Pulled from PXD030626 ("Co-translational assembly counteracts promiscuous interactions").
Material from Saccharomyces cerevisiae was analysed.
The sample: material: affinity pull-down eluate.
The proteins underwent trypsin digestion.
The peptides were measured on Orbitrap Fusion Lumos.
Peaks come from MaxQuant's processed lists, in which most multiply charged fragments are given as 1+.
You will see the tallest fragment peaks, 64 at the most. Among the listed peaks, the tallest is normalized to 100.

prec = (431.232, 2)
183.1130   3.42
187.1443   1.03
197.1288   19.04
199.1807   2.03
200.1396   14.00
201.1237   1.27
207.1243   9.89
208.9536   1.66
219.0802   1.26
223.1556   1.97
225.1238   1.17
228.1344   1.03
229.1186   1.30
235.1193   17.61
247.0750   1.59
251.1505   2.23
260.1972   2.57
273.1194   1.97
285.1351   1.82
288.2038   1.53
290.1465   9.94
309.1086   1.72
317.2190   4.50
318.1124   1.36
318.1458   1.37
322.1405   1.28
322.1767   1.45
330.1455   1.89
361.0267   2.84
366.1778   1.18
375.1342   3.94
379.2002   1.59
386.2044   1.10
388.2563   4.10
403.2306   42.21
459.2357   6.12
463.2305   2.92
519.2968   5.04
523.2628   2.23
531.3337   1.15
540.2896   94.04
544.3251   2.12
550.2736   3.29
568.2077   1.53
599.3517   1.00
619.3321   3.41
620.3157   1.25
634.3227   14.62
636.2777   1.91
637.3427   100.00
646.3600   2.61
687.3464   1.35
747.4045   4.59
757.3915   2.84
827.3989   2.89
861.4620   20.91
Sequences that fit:
  (pyro)-QIPHIDR (confident, 99%)
Formula: C38H60N12O11
Monoisotopic mass: 860.4505 Da
Share of listed intensity explained: 77%
Bonds covered: 5 of 6
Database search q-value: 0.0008
Protein's organism: Saccharomyces cerevisiae
Order taken from the database: Q1-I2
Fragment ions:
183.1130   3.42 [?]
187.1443   1.03 [?]
197.1288   19.04 [a2]
199.1807   2.03 [?]
200.1396   14.00 [?]
201.1237   1.27 [int(ID-28)]
207.1243   9.89 [int(PH-28)]
208.9536   1.66 [?]
219.0802   1.26 [?]
223.1556   1.97 [int(HI-28)]
225.1238   1.17 [b2]
228.1344   1.03 [?]
229.1186   1.30 [int(ID)]
235.1193   17.61 [int(PH)]
247.0750   1.59 [?]
251.1505   2.23 [int(HI)]
260.1972   2.57 [?]
273.1194   1.97 [y2-17]
285.1351   1.82 [?]
288.2038   1.53 [?]
290.1465   9.94 [y2]
309.1086   1.72 [?]
317.2190   4.50 [?]
318.1124   1.36 [?]
318.1458   1.37 [?]
322.1405   1.28 [?]
322.1767   1.45 [b3]
330.1455   1.89 [?]
361.0267   2.84 [?]
366.1778   1.18 [int(HID)]
375.1342   3.94 [?]
379.2002   1.59 [?]
386.2044   1.10 [y3-17]
388.2563   4.10 [?]
403.2306   42.21 [y3]
459.2357   6.12 [b4]
463.2305   2.92 [int(PHID)]
519.2968   5.04 [?]
523.2628   2.23 [y4-17]
531.3337   1.15 [?]
540.2896   94.04 [y4]
544.3251   2.12 [?]
550.2736   3.29 [?]
568.2077   1.53 [?]
599.3517   1.00 [?]
619.3321   3.41 [y5-18]
620.3157   1.25 [y5-17]
634.3227   14.62 [?]
636.2777   1.91 [?]
637.3427   100.00 [y5]
646.3600   2.61 [?]
687.3464   1.35 [b6]
747.4045   4.59 [?]
757.3915   2.84 [?]
827.3989   2.89 [?]
861.4620   20.91 [precursor]